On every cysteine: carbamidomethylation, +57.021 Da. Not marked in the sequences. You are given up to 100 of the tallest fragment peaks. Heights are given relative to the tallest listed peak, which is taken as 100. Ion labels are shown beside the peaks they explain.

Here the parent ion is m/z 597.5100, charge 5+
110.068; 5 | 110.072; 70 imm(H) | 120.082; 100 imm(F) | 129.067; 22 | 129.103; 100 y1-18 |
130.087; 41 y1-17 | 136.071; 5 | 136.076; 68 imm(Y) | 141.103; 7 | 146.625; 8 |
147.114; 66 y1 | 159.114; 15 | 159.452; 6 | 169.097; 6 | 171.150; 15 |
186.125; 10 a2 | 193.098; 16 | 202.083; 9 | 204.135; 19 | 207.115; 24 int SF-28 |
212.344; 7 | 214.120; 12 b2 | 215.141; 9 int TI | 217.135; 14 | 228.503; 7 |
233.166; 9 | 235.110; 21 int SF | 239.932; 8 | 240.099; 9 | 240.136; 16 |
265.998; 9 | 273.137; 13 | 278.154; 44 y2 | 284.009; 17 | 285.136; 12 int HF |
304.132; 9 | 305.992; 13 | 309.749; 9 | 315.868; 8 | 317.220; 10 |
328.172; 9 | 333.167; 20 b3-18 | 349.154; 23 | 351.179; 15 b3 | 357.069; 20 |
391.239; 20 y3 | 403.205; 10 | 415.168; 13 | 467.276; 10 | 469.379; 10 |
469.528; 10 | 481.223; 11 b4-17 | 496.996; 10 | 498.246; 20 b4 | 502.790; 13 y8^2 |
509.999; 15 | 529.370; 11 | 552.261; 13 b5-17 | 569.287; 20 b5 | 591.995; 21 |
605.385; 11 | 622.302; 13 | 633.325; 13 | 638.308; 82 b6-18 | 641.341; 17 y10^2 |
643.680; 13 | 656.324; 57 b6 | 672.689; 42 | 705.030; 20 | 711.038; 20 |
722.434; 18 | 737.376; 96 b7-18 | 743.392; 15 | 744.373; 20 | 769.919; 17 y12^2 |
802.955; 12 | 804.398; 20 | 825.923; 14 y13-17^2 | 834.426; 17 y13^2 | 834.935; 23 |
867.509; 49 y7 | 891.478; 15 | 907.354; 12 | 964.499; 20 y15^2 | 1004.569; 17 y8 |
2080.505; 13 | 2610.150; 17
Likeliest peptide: NVHFASVVN(+0.98)SFIEKENYHYVTILMK (confidence 95%)
Monoisotopic mass: 2982.4950 Da
Protein: Nucleotide triphosphate diphosphatase NUDT15 (NUDT15, Q9NV35)
Location: 74-98
Organism: Homo sapiens
Measured neutral mass: 2982.514 Da
Stretches of unproven order: N1-V2, V7-S10, F11-I12, K14-E15, N16-Y17, Y19-I22

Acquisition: The sample was prepared from Homo sapiens. Protease used: trypsin. Acquired with HCD fragmentation.